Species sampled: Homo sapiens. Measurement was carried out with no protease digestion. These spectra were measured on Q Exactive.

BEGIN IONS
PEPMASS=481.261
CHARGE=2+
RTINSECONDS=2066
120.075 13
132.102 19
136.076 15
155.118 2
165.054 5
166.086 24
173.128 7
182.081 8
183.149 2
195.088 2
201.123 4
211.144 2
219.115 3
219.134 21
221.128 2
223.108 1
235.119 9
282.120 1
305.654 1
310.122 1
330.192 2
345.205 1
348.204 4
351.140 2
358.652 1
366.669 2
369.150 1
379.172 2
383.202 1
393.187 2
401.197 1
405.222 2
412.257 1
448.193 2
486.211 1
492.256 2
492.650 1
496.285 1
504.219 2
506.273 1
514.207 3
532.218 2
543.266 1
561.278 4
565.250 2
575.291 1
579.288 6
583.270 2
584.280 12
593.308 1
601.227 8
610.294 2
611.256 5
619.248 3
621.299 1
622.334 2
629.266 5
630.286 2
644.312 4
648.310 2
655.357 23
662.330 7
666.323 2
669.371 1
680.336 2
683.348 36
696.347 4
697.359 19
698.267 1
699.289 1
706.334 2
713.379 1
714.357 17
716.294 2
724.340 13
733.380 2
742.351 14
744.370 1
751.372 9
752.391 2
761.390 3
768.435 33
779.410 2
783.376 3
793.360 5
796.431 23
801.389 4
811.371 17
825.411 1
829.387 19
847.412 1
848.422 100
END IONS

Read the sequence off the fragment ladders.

For precursor m/z 481.261 and charge 2+: neutral mass 960.507 Da.

Here is the y series, read from the C-terminus and starting from water plus a proton (19.018):
y1 166.086: +147.068 = F
y? 622.334: +456.248 = unidentified residues
y? 751.372: +129.038 = E
y? 848.422: +97.050 = P
Gap from the last y ion to MH+: 113.09 = L/I

With a proton (1.007) as the starting point, the b ladder from the N-terminus reads:
b2 211.144: +210.137 = a gap that fits L/I + P (order open)
b4 496.285: +285.141 = a gap that fits E + R, or V + W (order open)
b? 697.359: +201.074 = a gap that fits N + S (order open)
b? 796.431: +99.072 = V
Last b -> MH+ - H2O (whole peptide): 147.07 = F

b 496.285 plus y 622.334 differs from the neutral mass plus two protons by 156.10 = R

So far the sequence reads LPER<201.074>VF, with masses in place of the unread parts. Any L could be I.

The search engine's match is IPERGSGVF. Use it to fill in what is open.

201.074 Da is GSG, whose residues add up to 201.075.
Whole peptide: calculated 960.503 Da, measured 960.507.

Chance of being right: 0.99
Marked peaks: y1 (166.086), y6 (622.334), y7 (751.372), y8 (848.422), b2 (211.144), b4 (496.285), b7 (697.359), b8 (796.431), b7-17 (680.336), b8-17 (779.410), a2 (183.149), a7 (669.371), a8 (768.435), int. PER (383.202), int. PERGSG (584.280)
Probable second peptide in the scan: LPHGSSYSL (2+), giving y1 (132.102), y2 (219.134), b3 (348.204), b4 (405.222), b5 (492.256), b6 (579.288), b7 (742.351), b8 (829.387)